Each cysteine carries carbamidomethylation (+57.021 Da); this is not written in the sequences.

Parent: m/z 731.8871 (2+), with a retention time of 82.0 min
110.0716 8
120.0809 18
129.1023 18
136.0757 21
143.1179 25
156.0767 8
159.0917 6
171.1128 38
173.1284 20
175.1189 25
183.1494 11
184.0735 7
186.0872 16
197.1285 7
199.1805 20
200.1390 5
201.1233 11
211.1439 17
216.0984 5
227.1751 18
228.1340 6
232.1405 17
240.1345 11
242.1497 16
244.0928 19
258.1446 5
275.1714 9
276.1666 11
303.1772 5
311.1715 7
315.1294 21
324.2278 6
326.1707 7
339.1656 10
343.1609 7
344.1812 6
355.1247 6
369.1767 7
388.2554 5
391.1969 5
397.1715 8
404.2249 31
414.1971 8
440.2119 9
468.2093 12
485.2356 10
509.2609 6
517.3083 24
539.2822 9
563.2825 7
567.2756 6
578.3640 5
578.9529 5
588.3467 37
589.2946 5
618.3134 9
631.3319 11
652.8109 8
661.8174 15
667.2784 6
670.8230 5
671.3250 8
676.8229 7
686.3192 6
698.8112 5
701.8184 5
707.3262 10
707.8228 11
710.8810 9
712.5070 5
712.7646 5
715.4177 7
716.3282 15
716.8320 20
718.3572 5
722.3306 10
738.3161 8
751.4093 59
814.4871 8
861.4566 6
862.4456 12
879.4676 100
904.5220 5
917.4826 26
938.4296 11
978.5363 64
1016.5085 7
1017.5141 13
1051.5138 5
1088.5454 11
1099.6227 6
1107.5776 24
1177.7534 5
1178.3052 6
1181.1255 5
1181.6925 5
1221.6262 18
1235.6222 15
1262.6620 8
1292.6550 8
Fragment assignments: y1 (175.1189), y2 (276.1666), y3 (404.2249), y4 (517.3083), y5 (588.3467), y6 (751.4093), y7 (879.4676), y8 (978.5363), y9 (1107.5776), y10 (1221.6262), y11 (1292.6550), b2 (171.1128), b3 (242.1497), b5 (485.2356), y7-H2O (861.4566), y7-NH3 (862.4456), b4-NH3 (339.1656), b5-NH3 (468.2093), b6-NH3 (567.2756), a2 (143.1179), internal-AN (186.0872), internal-VQ-CO (200.1390), internal-NE-CO (216.0984), internal-VQ (228.1340), internal-NE (244.0928), internal-ANE (315.1294), internal-NEV (343.1609), internal-VQY (391.1969), internal-ANEV (414.1971), imm Y (136.0757)
Rank 1: GLANEVQYAIQTR
Confidence: 0.99
Formula: C63H103N19O21
Calculated monoisotopic mass: 1461.7576 Da
Intensity explained: 50%
Cleavages seen: 11 of 12
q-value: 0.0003
Protein: Vacuolar transporter chaperone complex subunit 4 (A0A0F7SEC0)
Protein positions: 387-399
Measured neutral mass: 1461.760 Da

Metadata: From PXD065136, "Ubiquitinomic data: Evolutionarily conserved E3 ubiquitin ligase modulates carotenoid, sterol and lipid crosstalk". Origin (species): Phaffia rhodozyma. Proteins were extracted from 12 h cultures in urea buffer, alkylated with iodoacetamide, digested with trypsin and desalted on C18. K-ε-GG peptides were enriched by antibody. Analysis used nanoLC C18 on a Q Exactive HF-X in positive mode, DDA top20 with HCD. The sample: strain: CBS 6938; material: cells; time: 12 h culture; extract: K-ε-GG ubiquitin remnant peptide enrichment. The protein sample was treated with trypsin for digestion. MS2 spectra: HCD, acquired on Q Exactive HF-X.